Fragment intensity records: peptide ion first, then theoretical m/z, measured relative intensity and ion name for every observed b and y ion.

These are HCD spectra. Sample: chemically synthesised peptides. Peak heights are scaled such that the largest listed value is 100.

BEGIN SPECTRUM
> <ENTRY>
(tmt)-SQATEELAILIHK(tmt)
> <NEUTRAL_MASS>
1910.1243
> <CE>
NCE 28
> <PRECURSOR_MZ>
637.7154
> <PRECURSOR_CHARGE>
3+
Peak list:
(257.171 36) = y2^2;(313.713 21) = y3^2;(317.202 1) = b1;(370.255 24) = y4^2;
(376.276 40) = y1;(426.797 13) = y5^2;(445.261 1) = b2;(462.316 5) = y6^2;
(513.335 100) = y2;(516.298 2) = b3;(518.858 3) = y7^2;(583.379 2) = y8^2;
(617.346 4) = b4;(626.419 58) = y3;(733.943 1) = y11^2;(739.503 31) = y4;
(746.388 4) = b5;(768.435 13) = b12^2;(797.972 1) = y12^2;(852.587 8) = y5;
(875.431 22) = b6;(923.624 4) = y6;(988.515 8) = b7;(1059.552 37) = b8;
(1172.636 16) = b9;(1285.720 11) = b10;(1398.804 8) = b11
END SPECTRUM

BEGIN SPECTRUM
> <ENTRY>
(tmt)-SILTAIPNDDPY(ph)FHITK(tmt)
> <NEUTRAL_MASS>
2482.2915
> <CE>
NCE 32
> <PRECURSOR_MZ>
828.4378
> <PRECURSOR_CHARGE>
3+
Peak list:
(317.202 4) = b1;(364.237 9) = y4^2;(376.276 11) = y1;(430.286 7) = b2;
(437.771 6) = y5^2;(477.323 35) = y2;(543.370 8) = b3;(559.286 4) = y6^2;
(590.407 25) = y3;(607.812 100) = y7^2;(644.418 10) = b4;(665.326 15) = y8^2;
(715.455 40) = b5;(722.839 4) = y9^2;(727.466 16) = y4;(874.535 8) = y5;
(884.929 2) = y12^2;(947.453 6) = b14^2;(1003.995 3) = b15^2;(1039.635 2) = b8;
(1117.564 2) = y6;(1154.662 5) = b9;(1214.617 7) = y7;(1269.689 18) = b10;
(1329.644 1) = y8;(1558.714 1) = y10;(1655.767 2) = y11
END SPECTRUM

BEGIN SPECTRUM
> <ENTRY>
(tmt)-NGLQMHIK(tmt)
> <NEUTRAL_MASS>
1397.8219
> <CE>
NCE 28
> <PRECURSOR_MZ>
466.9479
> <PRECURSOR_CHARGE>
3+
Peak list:
(313.713 50) = y3^2;(376.276 86) = y1;(379.233 10) = y4^2;(401.235 10) = b2;
(455.742 56) = b6^2;(489.360 100) = y2;(512.284 12) = b7^2;(514.319 30) = b3;
(626.419 37) = y3;(642.377 58) = b4;(757.459 10) = y4;(773.418 56) = b5;
(910.477 3) = b6
END SPECTRUM

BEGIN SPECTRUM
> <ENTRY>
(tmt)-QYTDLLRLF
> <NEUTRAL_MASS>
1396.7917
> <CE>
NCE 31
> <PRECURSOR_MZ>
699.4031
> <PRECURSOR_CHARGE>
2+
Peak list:
(166.086 3) = y1;(279.170 6) = y2;(358.229 22) = b1;(435.271 3) = y3;
(521.292 8) = b2;(548.355 3) = y4;(560.322 62) = b7^2;(616.864 20) = b8^2;
(622.340 5) = b3;(661.440 75) = y5;(737.367 100) = b4;(776.466 5) = y6;
(850.451 33) = b5;(877.514 11) = y7;(963.535 14) = b6;(1040.578 28) = y8
END SPECTRUM

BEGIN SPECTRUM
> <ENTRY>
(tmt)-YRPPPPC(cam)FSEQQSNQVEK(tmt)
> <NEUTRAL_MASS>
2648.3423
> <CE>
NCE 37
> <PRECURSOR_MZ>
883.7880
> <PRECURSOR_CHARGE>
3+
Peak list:
(275.171 2) = b2^2;(323.697 3) = b3^2;(372.224 9) = b4^2;(376.276 81) = y1;
(393.234 14) = b1;(420.750 29) = b5^2;(469.276 13) = b6^2;(505.318 100) = y2;
(549.335 30) = b2;(595.322 1) = y8^2;(604.387 66) = y3;(622.826 13) = b8^2;
(646.387 6) = b3;(666.342 28) = b9^2;(730.863 39) = b10^2;(732.445 26) = y4;
(743.440 4) = b4;(794.893 38) = b11^2;(840.493 5) = b5;(846.488 28) = y5;
(858.922 21) = b12^2;(902.438 8) = b13^2;(933.520 53) = y6;(953.962 4) = y14^2;
(959.459 12) = b14^2;(1002.488 4) = y15^2;(1023.489 8) = b15^2;(1051.015 3) = y16^2;
(1061.579 19) = y7;(1097.576 8) = b7;(1129.065 3) = y17^2;(1137.544 3) = b17^2;
(1189.637 8) = y8;(1244.645 6) = b8;(1318.680 4) = y9;(1331.677 6) = b9;
(1405.712 5) = y10;(1460.719 14) = b10;(1588.778 3) = b11
END SPECTRUM

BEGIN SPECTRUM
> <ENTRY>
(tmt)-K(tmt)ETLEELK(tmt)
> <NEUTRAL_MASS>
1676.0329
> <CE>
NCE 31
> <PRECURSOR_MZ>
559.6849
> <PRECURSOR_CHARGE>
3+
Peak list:
(245.184 4) = y2^2;(294.218 22) = b1^2;(358.739 71) = b2^2;(376.276 81) = y1;
(409.263 69) = b3^2;(465.805 65) = b4^2;(489.360 65) = y2;(530.326 99) = b5^2;
(594.847 100) = b6^2;(618.402 58) = y3;(651.389 35) = b7^2;(747.445 64) = y4;
(817.518 7) = b3;(860.529 30) = y5;(930.602 10) = b4;(961.577 31) = y6;
(1059.645 8) = b5;(1090.619 12) = y7;(1188.688 15) = b6
END SPECTRUM

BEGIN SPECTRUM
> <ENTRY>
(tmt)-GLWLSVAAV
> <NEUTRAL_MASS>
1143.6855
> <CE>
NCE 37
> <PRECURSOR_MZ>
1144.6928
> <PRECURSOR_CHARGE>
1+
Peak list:
(287.192 37) = b1;(400.276 95) = b2;(586.355 100) = b3;(699.439 56) = b4;
(786.471 67) = b5;(885.540 17) = b6;(956.577 15) = b7;(1027.614 4) = b8
END SPECTRUM

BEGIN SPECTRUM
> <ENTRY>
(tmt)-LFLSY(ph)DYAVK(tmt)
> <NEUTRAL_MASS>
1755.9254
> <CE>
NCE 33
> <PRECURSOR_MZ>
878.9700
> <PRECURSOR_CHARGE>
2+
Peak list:
(343.254 83) = b1;(376.276 100) = y1;(475.344 37) = y2;(490.323 66) = b2;
(546.381 24) = y3;(603.407 42) = b3;(690.439 16) = b4;(707.846 1) = y9^2;
(709.445 58) = y4;(824.472 12) = y5;(933.468 5) = b5;(1048.495 40) = b6;
(1067.501 8) = y6;(1154.533 23) = y7;(1211.559 10) = b7;(1267.617 19) = y8;
(1282.596 16) = b8;(1381.664 18) = b9;(1414.686 21) = y9
END SPECTRUM

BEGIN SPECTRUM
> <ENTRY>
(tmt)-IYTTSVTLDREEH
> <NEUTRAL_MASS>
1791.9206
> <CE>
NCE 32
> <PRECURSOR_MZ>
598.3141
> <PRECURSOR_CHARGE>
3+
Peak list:
(156.077 100) = y1;(285.119 10) = y2;(285.635 11) = y4^2;(343.254 16) = b1;
(399.691 8) = y6^2;(414.162 2) = y3;(450.215 33) = y7^2;(499.749 11) = y8^2;
(506.318 20) = b2;(543.265 7) = y9^2;(570.263 10) = y4;(593.789 3) = y10^2;
(607.365 24) = b3;(644.312 2) = y11^2;(685.290 28) = y5;(690.390 32) = b10^2;
(708.413 23) = b4;(725.844 5) = y12^2;(754.912 20) = b11^2;(795.445 56) = b5;
(798.374 34) = y6;(819.433 81) = b12^2;(894.513 14) = b6;(899.422 78) = y7;
(995.561 8) = b7;(998.490 11) = y8;(1085.522 11) = y9;(1223.672 5) = b9
END SPECTRUM

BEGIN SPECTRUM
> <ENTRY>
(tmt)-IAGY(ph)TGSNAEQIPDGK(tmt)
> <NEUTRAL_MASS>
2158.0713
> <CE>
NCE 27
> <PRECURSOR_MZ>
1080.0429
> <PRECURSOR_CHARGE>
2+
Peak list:
(343.254 22) = b1;(376.276 4) = y1;(414.291 12) = b2;(433.297 83) = y2;
(471.313 3) = b3;(548.324 2) = y3;(645.377 100) = y4;(714.343 7) = b4;
(758.461 11) = y5;(815.390 5) = b5;(872.412 3) = b6;(873.401 1) = y14^2;
(886.520 9) = y6;(908.919 2) = y15^2;(959.444 1) = b7;(1015.562 6) = y7;
(1073.487 6) = b8;(1086.599 4) = y8;(1144.524 5) = b9;(1200.642 3) = y9;
(1273.566 8) = b10;(1287.674 2) = y10;(1344.696 3) = y11;(1401.625 10) = b11;
(1445.743 4) = y12;(1514.709 33) = b12;(1688.773 1) = y13;(1726.789 19) = b14;
(1783.810 2) = b15;(1816.832 4) = y15
END SPECTRUM

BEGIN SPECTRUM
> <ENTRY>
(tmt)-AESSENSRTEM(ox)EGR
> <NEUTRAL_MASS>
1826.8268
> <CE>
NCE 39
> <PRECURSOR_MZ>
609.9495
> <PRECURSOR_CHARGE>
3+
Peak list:
(175.119 23) = y1;(232.140 100) = y2;(301.207 10) = b1;(361.183 10) = y3;
(430.250 18) = b2;(508.218 8) = y4;(517.282 13) = b3;(545.770 18) = b8^2;
(548.246 13) = y9^2;(596.294 8) = b9^2;(637.261 5) = y5;(656.283 3) = y11^2;
(660.815 33) = b10^2;(699.799 3) = y12^2;(733.357 31) = b5;(738.309 8) = y6;
(798.854 10) = b12^2;(827.365 8) = b13^2;(847.399 8) = b6;(934.432 3) = b7
END SPECTRUM

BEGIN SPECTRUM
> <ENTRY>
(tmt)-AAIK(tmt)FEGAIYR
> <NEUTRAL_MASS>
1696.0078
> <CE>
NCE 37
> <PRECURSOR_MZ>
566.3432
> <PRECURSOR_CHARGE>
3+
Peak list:
(175.119 86) = y1;(301.207 24) = b1;(338.182 10) = y2;(372.244 27) = b2;
(421.797 28) = b4^2;(451.266 5) = y3;(485.328 19) = b3;(495.331 13) = b5^2;
(559.852 22) = b6^2;(579.325 53) = y5;(588.363 59) = b7^2;(606.851 10) = y8^2;
(623.882 100) = b8^2;(663.393 12) = y9^2;(680.424 37) = b9^2;(698.911 30) = y10^2;
(708.367 13) = y6;(761.955 32) = b10^2;(855.436 20) = y7;(1212.694 6) = y8
END SPECTRUM

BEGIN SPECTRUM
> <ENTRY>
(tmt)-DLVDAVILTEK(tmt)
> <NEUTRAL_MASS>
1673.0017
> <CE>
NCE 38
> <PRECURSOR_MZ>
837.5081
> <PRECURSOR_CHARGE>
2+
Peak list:
(345.197 100) = b1;(376.276 68) = y1;(458.281 65) = b2;(505.318 28) = y2;
(557.350 38) = b3;(606.366 43) = y3;(672.377 92) = b4;(719.450 37) = y4;
(743.414 55) = b5;(832.534 30) = y5;(842.482 56) = b6;(931.603 10) = y6;
(955.566 26) = b7;(1002.640 19) = y7;(1068.650 10) = b8;(1117.667 13) = y8;
(1169.698 3) = b9;(1216.735 6) = y9;(1298.740 2) = b10;(1329.819 3) = y10
END SPECTRUM

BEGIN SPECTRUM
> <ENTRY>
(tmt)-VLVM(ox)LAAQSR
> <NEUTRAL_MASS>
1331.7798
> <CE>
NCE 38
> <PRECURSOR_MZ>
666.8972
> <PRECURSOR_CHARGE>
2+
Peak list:
(175.119 41) = y1;(262.151 8) = y2;(329.239 100) = b1;(390.210 5) = y3;
(442.323 70) = b2;(461.247 8) = y4;(532.284 14) = y5;(541.391 46) = b3;
(645.368 23) = y6;(688.427 15) = b4;(792.403 3) = y7;(801.511 8) = b5;
(872.548 6) = b6;(891.472 4) = y8;(943.585 5) = b7;(1004.556 5) = y9;
(1071.643 2) = b8
END SPECTRUM